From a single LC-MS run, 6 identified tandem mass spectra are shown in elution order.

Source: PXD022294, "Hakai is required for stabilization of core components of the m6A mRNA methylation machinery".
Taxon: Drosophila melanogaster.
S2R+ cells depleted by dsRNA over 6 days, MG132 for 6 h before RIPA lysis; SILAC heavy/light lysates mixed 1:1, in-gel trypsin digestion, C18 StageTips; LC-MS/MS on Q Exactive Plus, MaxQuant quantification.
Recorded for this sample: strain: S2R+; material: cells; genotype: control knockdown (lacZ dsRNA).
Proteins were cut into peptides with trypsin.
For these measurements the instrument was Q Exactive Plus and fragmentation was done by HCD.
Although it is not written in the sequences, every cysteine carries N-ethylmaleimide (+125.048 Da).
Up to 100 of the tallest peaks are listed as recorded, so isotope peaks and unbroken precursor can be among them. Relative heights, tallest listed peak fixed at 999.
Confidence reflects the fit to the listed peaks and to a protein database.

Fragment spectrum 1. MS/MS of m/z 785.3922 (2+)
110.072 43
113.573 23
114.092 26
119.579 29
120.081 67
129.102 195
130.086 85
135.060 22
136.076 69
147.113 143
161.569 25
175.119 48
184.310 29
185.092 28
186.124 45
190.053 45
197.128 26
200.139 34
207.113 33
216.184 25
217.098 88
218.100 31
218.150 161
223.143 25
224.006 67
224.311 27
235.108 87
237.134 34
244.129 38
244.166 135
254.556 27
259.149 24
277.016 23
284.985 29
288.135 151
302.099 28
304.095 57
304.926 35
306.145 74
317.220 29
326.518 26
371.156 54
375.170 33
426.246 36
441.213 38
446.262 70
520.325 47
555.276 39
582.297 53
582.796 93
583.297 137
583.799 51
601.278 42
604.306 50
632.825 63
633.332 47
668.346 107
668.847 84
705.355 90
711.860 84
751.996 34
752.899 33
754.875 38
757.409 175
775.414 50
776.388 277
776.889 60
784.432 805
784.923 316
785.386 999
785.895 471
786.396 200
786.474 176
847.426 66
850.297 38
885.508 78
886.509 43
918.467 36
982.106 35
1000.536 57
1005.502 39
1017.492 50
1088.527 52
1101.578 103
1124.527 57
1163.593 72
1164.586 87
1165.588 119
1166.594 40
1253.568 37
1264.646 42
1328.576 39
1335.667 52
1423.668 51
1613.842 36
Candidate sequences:
1. FSAYTDKPVDEVAK, probability 99%
From protein: Uncharacterized protein (Dmel\CG4554, Q9W246)
What each peak is:
120.081,imm. F
129.102,y1-H2O
130.086,y1-NH3
136.076,imm. Y
147.113,y1
197.128,internal PV
200.139,y2-H2O
207.113,a2
217.098,b2-H2O
218.100,b2-H2O isotope
218.150,y2
235.108,b2
244.129,internal DK
288.135,b3-H2O
306.145,b3
317.220,y3
446.262,y4
632.825,y11(2+)
633.332,y11(2+) isotope
668.346,y12(2+)
668.847,y12(2+) isotope
711.860,y13(2+)
757.409,y7
776.388,precursor-H2O(2+)
776.889,precursor-H2O(2+) isotope
885.508,y8
886.509,y8 isotope
1000.536,y9
1101.578,y10
1124.527,b10
1253.568,b11
1264.646,y11
1423.668,b13

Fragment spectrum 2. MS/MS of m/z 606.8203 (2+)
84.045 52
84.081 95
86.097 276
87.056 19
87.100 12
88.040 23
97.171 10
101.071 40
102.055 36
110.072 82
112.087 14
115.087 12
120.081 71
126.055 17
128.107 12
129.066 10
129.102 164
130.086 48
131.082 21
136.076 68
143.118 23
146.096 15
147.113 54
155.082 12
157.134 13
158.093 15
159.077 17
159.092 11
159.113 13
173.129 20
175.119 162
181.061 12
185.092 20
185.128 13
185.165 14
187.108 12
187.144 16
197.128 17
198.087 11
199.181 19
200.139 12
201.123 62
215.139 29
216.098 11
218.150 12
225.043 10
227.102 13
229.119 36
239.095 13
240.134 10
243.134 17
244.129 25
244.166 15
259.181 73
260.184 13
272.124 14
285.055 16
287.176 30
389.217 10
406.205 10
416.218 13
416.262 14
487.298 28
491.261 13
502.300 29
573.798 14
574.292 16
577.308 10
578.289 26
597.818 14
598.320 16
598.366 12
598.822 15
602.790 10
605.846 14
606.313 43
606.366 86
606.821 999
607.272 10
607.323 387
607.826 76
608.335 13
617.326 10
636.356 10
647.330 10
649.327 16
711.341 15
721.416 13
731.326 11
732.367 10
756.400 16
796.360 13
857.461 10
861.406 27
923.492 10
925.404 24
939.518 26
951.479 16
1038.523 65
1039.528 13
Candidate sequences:
1. (pyro)-QNTIRDIVDR, probability 95%
From protein: Lysophosphatidylcholine acyltransferase (LPCAT, Q0KHU5)
What each peak is:
84.045,a1
86.097,imm. L/I
87.056,imm. N
87.100,imm. L/I isotope
88.040,imm. D
101.071,imm. Q
112.087,imm. R-NH3
158.093,y1-NH3
175.119,y1
198.087,a2
389.217,y3
502.300,y4
597.818,precursor-H2O(2+)
598.320,precursor-H2O(2+) isotope
598.822,precursor-H2O(2+) 2nd isotope
606.821,precursor(2+)
607.323,precursor(2+) isotope
607.826,precursor(2+) 2nd isotope
617.326,y5
711.341,b6
756.400,y6-NH3
923.492,b8
1038.523,b9
1039.528,b9 isotope

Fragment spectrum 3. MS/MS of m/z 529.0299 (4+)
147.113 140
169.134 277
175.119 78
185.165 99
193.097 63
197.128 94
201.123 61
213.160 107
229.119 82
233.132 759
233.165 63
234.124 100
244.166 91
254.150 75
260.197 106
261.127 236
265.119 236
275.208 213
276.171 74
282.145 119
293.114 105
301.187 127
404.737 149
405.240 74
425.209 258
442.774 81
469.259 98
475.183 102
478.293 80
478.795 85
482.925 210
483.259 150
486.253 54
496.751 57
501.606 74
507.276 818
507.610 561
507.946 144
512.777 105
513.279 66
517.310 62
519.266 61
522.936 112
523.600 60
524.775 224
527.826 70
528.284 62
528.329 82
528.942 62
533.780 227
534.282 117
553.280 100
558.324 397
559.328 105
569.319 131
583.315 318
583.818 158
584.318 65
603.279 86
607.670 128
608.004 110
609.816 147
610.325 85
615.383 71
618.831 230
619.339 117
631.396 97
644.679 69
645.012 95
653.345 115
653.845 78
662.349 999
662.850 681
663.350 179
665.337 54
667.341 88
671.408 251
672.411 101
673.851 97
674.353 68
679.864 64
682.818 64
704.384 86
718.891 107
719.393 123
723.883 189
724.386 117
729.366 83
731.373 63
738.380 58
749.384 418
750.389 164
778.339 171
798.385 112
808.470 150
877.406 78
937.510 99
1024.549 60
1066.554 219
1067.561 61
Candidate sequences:
1. YEAKDNGVVLFKPFDDKK, probability 99%
From protein: Protein disulfide-isomerase (Pdi, P54399)
What each peak is:
147.113,y1
265.119,a2
275.208,y2
293.114,b2
512.777,y8(2+)
513.279,y8(2+) isotope
524.775,precursor-NH3(4+)
569.319,y9(2+)
607.670,y16(3+)
608.004,y16(3+) isotope
609.816,b11-H2O(2+)
731.373,y6-H2O
749.384,y6
750.389,y6 isotope
778.339,b7
877.406,b8
1024.549,y8
Probable co-eluting peptide: M(ox)LSAVEEHLGSLGPK [z=3] - y2 244.166, b2 261.127, y3 301.187, y6 558.324, y7 671.408, y8 808.470, y9 937.510, y10 1066.554

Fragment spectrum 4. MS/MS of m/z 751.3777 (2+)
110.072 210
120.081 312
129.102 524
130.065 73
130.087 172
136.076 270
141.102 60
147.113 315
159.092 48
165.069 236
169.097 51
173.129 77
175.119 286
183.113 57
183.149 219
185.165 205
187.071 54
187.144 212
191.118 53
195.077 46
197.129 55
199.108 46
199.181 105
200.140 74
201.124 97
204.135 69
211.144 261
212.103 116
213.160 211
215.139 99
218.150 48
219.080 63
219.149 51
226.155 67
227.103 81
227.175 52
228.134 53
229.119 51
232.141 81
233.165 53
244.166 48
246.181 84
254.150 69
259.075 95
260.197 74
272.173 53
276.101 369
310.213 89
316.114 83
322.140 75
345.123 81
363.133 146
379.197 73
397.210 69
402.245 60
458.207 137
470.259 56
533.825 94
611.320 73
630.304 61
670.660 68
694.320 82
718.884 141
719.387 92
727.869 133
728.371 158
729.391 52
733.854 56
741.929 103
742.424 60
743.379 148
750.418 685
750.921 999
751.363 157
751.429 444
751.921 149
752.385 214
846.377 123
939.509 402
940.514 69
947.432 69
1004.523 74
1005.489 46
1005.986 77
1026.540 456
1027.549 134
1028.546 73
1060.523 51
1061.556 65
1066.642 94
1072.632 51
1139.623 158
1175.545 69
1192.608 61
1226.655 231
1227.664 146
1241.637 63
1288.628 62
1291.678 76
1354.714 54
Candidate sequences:
1. M(ox)QSISPVLCGIGR, probability 99%
From protein: Serine/threonine-protein kinase Smg1 (nonC, Q70PP2)
What each peak is:
175.119,y1
212.103,b2-CH4SO
228.134,internal GIG
232.141,y2
259.075,b2-NH3
276.101,b2
310.213,internal PVL
345.123,b3-H2O
363.133,b3
402.245,y4
458.207,b4-H2O
470.259,y8(2+)
630.304,y5
743.379,y6
939.509,y8
940.514,y8 isotope
1026.540,y9
1027.549,y9 isotope
1028.546,y9 2nd isotope
1139.623,y10
1226.655,y11
1227.664,y11 isotope
1354.714,y12

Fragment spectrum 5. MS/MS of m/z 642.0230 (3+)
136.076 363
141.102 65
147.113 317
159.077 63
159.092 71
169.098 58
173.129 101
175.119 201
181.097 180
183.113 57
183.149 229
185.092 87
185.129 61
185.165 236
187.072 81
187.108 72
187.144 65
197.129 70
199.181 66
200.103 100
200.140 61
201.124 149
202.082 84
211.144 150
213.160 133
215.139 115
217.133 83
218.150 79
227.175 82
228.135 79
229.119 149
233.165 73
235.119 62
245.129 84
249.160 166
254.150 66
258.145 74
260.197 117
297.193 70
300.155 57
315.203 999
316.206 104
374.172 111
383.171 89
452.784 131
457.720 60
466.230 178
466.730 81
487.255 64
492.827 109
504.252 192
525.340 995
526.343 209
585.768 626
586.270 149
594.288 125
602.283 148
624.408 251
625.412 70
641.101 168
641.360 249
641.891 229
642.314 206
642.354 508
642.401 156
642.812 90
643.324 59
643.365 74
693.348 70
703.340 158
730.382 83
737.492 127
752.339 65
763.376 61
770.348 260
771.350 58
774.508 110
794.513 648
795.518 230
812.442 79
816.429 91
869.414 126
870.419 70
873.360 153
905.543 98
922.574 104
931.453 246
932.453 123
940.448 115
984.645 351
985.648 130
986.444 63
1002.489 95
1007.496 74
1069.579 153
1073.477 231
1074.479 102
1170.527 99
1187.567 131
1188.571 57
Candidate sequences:
1. NSKPFELDAQGLVPLPAK, probability 99%
From protein: PHD finger protein 12 (PF1, Q9W410)
What each peak is:
141.102,internal PA-CO
147.113,y1
159.077,internal DA-CO
169.098,internal PA
183.149,internal PL-CO
185.165,internal LV-CO
187.072,internal DA
197.129,internal VP
200.103,internal AQ
200.140,y2-H2O
201.124,y2-NH3
202.082,b2
211.144,internal PL
213.160,internal LV
217.133,internal PF-CO
218.150,y2
229.119,internal LD
245.129,internal PF
297.193,y3-H2O
300.155,internal LDA
315.203,y3
316.206,y3 isotope
374.172,internal PFE
457.720,b8-NH3(2+)
466.230,b8(2+)
466.730,b8(2+) isotope
487.255,internal PFEL
525.340,y5
526.343,y5 isotope
594.288,b11(2+)
602.283,internal PFELD
624.408,y6
625.412,y6 isotope
703.340,b6
737.492,y7
794.513,y8
795.518,y8 isotope
816.429,b7
905.543,y9-NH3
922.574,y9
931.453,b8
932.453,b8 isotope
1002.489,b9
1187.567,b11
1188.571,b11 isotope

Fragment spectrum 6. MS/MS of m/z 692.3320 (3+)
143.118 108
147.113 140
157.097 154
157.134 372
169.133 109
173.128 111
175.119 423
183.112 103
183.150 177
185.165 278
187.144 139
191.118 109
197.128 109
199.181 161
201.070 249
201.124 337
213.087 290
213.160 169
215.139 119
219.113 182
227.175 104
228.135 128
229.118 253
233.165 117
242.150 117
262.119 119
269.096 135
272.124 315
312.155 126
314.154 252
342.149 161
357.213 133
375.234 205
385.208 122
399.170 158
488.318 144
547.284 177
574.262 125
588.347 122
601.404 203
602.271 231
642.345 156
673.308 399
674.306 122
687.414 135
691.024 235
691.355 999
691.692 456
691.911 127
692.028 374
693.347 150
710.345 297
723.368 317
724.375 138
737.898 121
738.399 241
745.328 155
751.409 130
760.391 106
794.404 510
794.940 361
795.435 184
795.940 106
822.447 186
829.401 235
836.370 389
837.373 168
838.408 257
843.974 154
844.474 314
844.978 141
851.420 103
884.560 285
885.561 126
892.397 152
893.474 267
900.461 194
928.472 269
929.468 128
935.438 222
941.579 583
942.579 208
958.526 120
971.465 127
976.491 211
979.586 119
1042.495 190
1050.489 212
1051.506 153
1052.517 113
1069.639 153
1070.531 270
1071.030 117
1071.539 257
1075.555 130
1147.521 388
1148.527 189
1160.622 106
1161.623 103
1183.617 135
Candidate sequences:
1. GFGHIGIM(ox)VPDVYAACQR, probability 99%
From protein: Lactoylglutathione lyase (Glo1, A1Z6X6)
What each peak is:
175.119,y1
262.119,b3
574.262,y9(2+)
602.271,y4
673.308,y5
674.306,y5 isotope
829.401,b8
836.370,y6
837.373,y6 isotope
928.472,b9
929.468,b9 isotope
935.438,y7
1147.521,y9
1148.527,y9 isotope